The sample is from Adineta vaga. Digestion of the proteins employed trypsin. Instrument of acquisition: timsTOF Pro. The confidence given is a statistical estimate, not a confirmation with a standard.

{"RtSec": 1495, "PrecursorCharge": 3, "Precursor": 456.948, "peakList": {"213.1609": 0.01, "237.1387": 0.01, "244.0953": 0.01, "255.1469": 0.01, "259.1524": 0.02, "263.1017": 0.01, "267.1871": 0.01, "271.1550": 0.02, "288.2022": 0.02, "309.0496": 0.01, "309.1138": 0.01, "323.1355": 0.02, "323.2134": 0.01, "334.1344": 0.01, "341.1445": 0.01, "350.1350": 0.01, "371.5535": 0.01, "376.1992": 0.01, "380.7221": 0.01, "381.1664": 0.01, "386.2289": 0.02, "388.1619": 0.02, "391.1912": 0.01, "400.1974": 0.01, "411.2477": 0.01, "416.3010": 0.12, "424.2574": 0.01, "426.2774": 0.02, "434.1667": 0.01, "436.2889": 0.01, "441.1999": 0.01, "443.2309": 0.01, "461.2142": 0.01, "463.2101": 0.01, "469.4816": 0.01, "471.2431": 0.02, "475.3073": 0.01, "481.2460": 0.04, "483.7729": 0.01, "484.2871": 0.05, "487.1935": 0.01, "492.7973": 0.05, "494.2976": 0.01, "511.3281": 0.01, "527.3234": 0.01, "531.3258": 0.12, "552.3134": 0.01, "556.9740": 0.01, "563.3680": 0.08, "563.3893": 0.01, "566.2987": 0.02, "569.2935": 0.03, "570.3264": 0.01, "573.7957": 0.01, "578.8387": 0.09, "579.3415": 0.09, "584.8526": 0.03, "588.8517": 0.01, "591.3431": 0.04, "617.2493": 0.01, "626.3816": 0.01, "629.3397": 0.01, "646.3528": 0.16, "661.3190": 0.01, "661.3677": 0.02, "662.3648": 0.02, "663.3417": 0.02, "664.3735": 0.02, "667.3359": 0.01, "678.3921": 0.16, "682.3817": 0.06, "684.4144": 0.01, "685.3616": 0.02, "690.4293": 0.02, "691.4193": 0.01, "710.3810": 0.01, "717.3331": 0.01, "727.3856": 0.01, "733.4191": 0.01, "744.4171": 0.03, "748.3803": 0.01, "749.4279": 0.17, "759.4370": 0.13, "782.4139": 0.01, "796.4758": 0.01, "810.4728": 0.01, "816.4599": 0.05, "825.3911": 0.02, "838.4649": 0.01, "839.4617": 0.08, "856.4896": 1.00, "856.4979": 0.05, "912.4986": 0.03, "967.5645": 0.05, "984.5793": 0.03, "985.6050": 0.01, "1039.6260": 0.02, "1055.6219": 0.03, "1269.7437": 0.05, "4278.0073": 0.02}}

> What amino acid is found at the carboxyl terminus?
Residue: arginine (R).

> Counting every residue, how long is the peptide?
12 amino acid residues.

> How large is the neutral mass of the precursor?
The value is 1367.822 Da, the product of (m/z − 1.00728) and 3.

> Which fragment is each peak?
213.1609: b2, 288.2022: y2, 386.2289: y10^3, 416.3010: y3, 441.1999: internal PLDD, 484.2871: y8-NH3^2, 492.7973: y8^2, 531.3258: y4, 569.2935: internal PLDDK, 570.3264: y10-NH3^2, 578.8387: y10^2, 579.3415: y10^2+i, 588.8517: b11-H2O^2, 626.3816: y11-H2O^2, 646.3528: y5, 682.3817: internal PLDDKL, 759.4370: y6, 839.4617: y7-NH3, 856.4896: y7, 967.5645: y8-NH3, 984.5793: y8, 1055.6219: y9, 1269.7437: y11

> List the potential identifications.
VITAKPLDDKLR 99%